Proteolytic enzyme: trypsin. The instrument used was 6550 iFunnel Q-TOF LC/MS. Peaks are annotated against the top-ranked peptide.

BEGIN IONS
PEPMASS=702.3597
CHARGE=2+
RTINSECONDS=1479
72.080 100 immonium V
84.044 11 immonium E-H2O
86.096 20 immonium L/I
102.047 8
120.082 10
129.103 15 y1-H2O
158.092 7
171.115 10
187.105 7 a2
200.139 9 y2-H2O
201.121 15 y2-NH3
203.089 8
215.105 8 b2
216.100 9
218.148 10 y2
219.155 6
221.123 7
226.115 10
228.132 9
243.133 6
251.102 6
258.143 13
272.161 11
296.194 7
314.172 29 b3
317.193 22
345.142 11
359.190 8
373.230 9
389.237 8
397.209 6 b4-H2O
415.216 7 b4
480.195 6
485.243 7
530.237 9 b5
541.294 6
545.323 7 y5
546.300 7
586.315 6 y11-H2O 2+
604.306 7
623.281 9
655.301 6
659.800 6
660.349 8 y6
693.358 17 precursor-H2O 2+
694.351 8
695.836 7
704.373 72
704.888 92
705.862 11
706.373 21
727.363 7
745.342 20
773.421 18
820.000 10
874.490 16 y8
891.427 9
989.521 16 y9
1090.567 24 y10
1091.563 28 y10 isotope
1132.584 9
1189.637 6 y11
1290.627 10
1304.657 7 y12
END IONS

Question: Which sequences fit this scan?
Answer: VDVTDTLDEVVAK (confident, 99%)

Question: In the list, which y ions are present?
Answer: y2, y5, y6, y8, y9, y10, y11 and y12.

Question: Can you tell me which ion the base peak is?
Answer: The peak at m/z 72.080 is assigned to immonium V, which represents the immonium ion of valine.

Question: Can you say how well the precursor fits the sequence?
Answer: The calculated value is m/z 702.3668, and the resulting error is -10.2 ppm.

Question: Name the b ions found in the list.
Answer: b2, b3, b4 and b5.